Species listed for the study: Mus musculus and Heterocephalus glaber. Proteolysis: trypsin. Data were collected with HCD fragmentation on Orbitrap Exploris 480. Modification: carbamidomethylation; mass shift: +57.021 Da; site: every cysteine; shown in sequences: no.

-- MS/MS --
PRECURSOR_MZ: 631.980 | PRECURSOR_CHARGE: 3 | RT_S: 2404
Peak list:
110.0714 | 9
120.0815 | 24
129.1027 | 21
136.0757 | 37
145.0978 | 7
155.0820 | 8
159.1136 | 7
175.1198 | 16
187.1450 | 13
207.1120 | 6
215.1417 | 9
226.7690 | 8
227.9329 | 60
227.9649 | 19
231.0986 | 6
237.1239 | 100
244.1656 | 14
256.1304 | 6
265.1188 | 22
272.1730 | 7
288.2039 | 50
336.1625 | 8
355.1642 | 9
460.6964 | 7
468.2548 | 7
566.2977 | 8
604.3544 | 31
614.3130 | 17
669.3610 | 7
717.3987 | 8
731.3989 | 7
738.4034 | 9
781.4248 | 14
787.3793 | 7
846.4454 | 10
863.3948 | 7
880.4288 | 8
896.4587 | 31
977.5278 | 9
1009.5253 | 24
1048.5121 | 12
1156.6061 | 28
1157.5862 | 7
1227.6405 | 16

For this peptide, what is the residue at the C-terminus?
It is arginine (R).

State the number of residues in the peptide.
It has 16 residues.

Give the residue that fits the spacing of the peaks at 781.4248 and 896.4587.
Gap of 115.0339 observed, consistent with residue mass 115.0269 for aspartate (D).

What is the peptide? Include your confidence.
{"TYATTEAFIDSKYDIR": "99%"}

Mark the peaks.
237.1239 [a(2)] | 288.2039 [y(2)] | 136.0757 [imm(Y)] | 896.4587 [y(7)] | 1156.6061 [y(9)] | 120.0815 [imm(F)] | 1009.5253 [y(8)] | 265.1188 [b(2)] | 1227.6405 [y(10)] | 175.1198 [y(1)] | 781.4248 [y(6)] | 566.2977 [y(4)] | 231.0986 [internal TE]

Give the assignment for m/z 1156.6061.
At m/z 1156.6061: y(9), corresponding to the last 9 residues (FIDSKYDIR), charge 1+.